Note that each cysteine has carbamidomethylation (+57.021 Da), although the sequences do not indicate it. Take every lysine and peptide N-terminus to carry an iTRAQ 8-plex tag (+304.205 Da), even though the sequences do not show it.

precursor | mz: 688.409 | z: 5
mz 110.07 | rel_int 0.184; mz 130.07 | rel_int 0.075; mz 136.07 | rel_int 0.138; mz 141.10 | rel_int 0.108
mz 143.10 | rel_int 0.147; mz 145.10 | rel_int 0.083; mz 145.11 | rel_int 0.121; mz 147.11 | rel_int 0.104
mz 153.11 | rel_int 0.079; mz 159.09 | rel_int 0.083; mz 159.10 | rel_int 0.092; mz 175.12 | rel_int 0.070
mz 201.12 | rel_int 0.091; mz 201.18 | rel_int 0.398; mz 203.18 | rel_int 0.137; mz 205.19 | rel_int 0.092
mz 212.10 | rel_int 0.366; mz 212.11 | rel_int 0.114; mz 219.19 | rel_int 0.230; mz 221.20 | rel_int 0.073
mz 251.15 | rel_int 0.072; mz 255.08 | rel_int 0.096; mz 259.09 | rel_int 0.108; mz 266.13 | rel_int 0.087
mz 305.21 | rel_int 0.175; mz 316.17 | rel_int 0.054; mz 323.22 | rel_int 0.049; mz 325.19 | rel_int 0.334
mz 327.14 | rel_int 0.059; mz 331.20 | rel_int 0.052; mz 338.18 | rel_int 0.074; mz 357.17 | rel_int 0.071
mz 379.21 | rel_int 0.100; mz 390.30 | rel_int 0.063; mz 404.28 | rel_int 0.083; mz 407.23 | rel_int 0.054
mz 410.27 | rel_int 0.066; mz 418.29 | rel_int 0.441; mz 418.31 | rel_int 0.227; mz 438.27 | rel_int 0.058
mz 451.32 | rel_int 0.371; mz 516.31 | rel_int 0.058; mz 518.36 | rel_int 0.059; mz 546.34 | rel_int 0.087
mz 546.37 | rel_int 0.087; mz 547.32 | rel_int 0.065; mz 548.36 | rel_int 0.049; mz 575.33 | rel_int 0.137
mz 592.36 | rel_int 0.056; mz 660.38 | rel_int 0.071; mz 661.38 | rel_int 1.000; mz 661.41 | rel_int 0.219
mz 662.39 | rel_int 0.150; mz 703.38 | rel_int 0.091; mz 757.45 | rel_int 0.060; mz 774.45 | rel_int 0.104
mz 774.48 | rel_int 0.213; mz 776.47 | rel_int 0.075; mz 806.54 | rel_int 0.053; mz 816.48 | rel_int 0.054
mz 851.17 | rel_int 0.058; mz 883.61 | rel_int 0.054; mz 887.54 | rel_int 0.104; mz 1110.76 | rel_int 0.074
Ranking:
  LQDILPNIIHQLGPDNLENLKK [very likely, 90%]
Modified residues: only the fixed ones
Elemental formula: C134[13C]21H261N40[15N]3O43
Intensity explained: 42%
Cleavages seen: 8 of 21
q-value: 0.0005
Annotated peaks:
mz 110.07 | rel_int 0.184 | annotation Imm-H; mz 130.07 | rel_int 0.075 | annotation none; mz 136.07 | rel_int 0.138 | annotation none; mz 141.10 | rel_int 0.108 | annotation none
mz 143.10 | rel_int 0.147 | annotation none; mz 145.10 | rel_int 0.083 | annotation none; mz 145.11 | rel_int 0.121 | annotation none; mz 147.11 | rel_int 0.104 | annotation none
mz 153.11 | rel_int 0.079 | annotation none; mz 159.09 | rel_int 0.083 | annotation none; mz 159.10 | rel_int 0.092 | annotation none; mz 175.12 | rel_int 0.070 | annotation none
mz 201.12 | rel_int 0.091 | annotation none; mz 201.18 | rel_int 0.398 | annotation none; mz 203.18 | rel_int 0.137 | annotation none; mz 205.19 | rel_int 0.092 | annotation none
mz 212.10 | rel_int 0.366 | annotation none; mz 212.11 | rel_int 0.114 | annotation none; mz 219.19 | rel_int 0.230 | annotation none; mz 221.20 | rel_int 0.073 | annotation none
mz 251.15 | rel_int 0.072 | annotation none; mz 255.08 | rel_int 0.096 | annotation none; mz 259.09 | rel_int 0.108 | annotation none; mz 266.13 | rel_int 0.087 | annotation none
mz 305.21 | rel_int 0.175 | annotation tag ion; mz 316.17 | rel_int 0.054 | annotation none; mz 323.22 | rel_int 0.049 | annotation none; mz 325.19 | rel_int 0.334 | annotation internal LPN
mz 327.14 | rel_int 0.059 | annotation none; mz 331.20 | rel_int 0.052 | annotation none; mz 338.18 | rel_int 0.074 | annotation none; mz 357.17 | rel_int 0.071 | annotation none
mz 379.21 | rel_int 0.100 | annotation internal IHQ; mz 390.30 | rel_int 0.063 | annotation a1; mz 404.28 | rel_int 0.083 | annotation none; mz 407.23 | rel_int 0.054 | annotation none
mz 410.27 | rel_int 0.066 | annotation none; mz 418.29 | rel_int 0.441 | annotation b1; mz 418.31 | rel_int 0.227 | annotation none; mz 438.27 | rel_int 0.058 | annotation internal ILPN
mz 451.32 | rel_int 0.371 | annotation y1; mz 516.31 | rel_int 0.058 | annotation none; mz 518.36 | rel_int 0.059 | annotation a2; mz 546.34 | rel_int 0.087 | annotation none
mz 546.37 | rel_int 0.087 | annotation b2; mz 547.32 | rel_int 0.065 | annotation none; mz 548.36 | rel_int 0.049 | annotation none; mz 575.33 | rel_int 0.137 | annotation internal PNIIH
mz 592.36 | rel_int 0.056 | annotation none; mz 660.38 | rel_int 0.071 | annotation none; mz 661.38 | rel_int 1.000 | annotation b3; mz 661.41 | rel_int 0.219 | annotation none
mz 662.39 | rel_int 0.150 | annotation none; mz 703.38 | rel_int 0.091 | annotation none; mz 757.45 | rel_int 0.060 | annotation b4-NH3; mz 774.45 | rel_int 0.104 | annotation none
mz 774.48 | rel_int 0.213 | annotation b4; mz 776.47 | rel_int 0.075 | annotation none; mz 806.54 | rel_int 0.053 | annotation none; mz 816.48 | rel_int 0.054 | annotation none
mz 851.17 | rel_int 0.058 | annotation y17+++; mz 883.61 | rel_int 0.054 | annotation y2; mz 887.54 | rel_int 0.104 | annotation b5; mz 1110.76 | rel_int 0.074 | annotation y4

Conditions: Sample source (organism): Arachis hypogaea. Experimental condition: run type: fraction series; material: shell; extract: high-pH reversed-phase peptide fraction; itraq channels: mixed treatment conditions. Digest: trypsin. The instrument was TripleTOF 5600.